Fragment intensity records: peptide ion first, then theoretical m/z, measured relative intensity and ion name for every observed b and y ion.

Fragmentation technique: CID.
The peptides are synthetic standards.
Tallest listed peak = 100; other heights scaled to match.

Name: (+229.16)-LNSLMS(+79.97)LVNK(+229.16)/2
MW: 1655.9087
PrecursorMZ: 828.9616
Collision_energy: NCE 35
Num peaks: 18
343.254 15 b1
376.276 44 y1
457.297 13 b2
490.319 100 y2
544.329 13 b3
557.301 10 y7++
589.387 18 y3
600.817 5 y8++
657.413 28 b4
702.471 46 y4
788.454 33 b5
869.469 10 y5
1000.510 5 y6
1113.594 5 y7
1167.605 13 b8
1200.626 10 y8
1281.648 13 b9
1314.669 8 y9

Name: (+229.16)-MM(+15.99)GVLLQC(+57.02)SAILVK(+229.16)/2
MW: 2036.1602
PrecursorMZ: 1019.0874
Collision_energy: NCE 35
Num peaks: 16
376.276 100 y1
475.344 50 y2
588.428 83 y3
664.336 33 b4
701.512 17 y4
772.549 17 y5
777.420 50 b5
859.581 33 y6
890.504 50 b6
1147.671 67 y8
1178.593 17 b8
1260.755 33 y9
1373.839 33 y10
1449.747 33 b11
1562.831 33 b12
1661.899 33 b13

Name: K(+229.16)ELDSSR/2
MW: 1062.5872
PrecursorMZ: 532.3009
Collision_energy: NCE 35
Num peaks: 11
175.119 8 y1
262.151 1 y2
349.183 83 y3
445.245 3 b6++
464.210 2 y4
487.308 29 b2
577.294 19 y5
600.392 6 b3
715.419 100 b4
802.451 5 b5
889.483 7 b6

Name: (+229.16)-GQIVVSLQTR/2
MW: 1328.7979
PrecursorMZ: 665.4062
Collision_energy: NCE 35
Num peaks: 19
276.167 4 y2
287.192 14 b1
352.208 3 y6++
404.225 7 y3
415.250 46 b2
517.309 14 y4
522.314 2 y9++
528.334 63 b3
604.341 34 y5
627.403 100 b4
703.410 44 y6
726.471 51 b5
802.478 53 y7
813.503 47 b6
915.562 40 y8
926.587 39 b7
1043.621 15 y9
1054.646 24 b8
1155.693 15 b9

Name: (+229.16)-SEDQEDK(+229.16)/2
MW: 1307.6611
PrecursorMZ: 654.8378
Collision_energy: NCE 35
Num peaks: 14
317.202 6 b1
376.276 95 y1
432.219 2 y5++
446.245 17 b2
491.303 18 y2
496.740 1 y6++
561.272 100 b3
620.345 10 y3
689.330 9 b4
748.404 64 y4
818.373 15 b5
863.431 14 y5
933.400 91 b6
992.473 6 y6

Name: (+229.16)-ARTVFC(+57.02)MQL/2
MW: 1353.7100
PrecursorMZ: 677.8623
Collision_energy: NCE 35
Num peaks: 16
260.160 4 y2
329.216 1 b4++
391.201 2 y3
402.750 3 b5++
457.308 2 b2
482.765 22 b6++
548.286 29 b7++
551.232 2 y4
558.356 2 b3
612.315 100 b8++
657.424 7 b4
804.493 10 b5
964.524 5 b6
1054.517 2 y8
1095.564 18 b7
1223.623 2 b8

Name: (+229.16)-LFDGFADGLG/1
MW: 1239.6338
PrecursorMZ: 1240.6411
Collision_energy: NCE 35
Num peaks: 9
490.323 4 b2
605.350 47 b3
662.371 5 b4
809.440 14 b5
880.477 12 b6
898.394 2 y9
995.504 100 b7
1052.525 14 b8
1165.609 38 b9